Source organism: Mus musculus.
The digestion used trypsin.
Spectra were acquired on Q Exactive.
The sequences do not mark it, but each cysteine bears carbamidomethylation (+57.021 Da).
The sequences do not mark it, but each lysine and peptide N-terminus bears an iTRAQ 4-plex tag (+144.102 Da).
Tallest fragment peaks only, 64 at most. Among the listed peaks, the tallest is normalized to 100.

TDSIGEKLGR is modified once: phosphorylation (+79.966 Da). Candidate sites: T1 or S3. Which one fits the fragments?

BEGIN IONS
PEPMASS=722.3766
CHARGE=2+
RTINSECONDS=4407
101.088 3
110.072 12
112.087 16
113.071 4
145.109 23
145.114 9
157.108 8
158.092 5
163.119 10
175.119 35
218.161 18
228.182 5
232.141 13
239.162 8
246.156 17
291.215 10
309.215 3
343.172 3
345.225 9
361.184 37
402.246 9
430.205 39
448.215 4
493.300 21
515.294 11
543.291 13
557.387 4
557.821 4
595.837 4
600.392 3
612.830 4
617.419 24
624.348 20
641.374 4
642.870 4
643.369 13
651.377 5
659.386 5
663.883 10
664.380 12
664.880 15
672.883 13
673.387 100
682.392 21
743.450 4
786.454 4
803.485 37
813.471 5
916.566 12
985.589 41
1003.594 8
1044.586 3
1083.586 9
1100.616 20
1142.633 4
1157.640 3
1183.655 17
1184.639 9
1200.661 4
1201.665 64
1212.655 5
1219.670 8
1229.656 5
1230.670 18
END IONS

Position of the modification: S3. Written out: TDS(ph)IGEKLGR. Supporting ion data: b1 at 246.156 and b2 at 361.184. Fit: S3, not T1.

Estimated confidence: 99%
Labelled peaks: 112.087 (immonium R-NH3), 145.109 (tag ion), 157.108 (y1-H2O), 158.092 (y1-NH3), 175.119 (y1), 218.161 (a1), 232.141 (y2), 246.156 (b1), 343.172 (b2-H2O), 345.225 (y3), 361.184 (b2), 402.246 (y6++), 430.205 (b3-H3PO4), 493.300 (y8-H3PO4++), 543.291 (b4-H3PO4), 557.821 (b8-H3PO4++), 600.392 (y4-NH3), 617.419 (y4), 673.387 (parent-H3PO4++), 786.454 (y6-NH3), 803.485 (y6), 916.566 (y7), 985.589 (y8-H3PO4), 1100.616 (y9-H3PO4)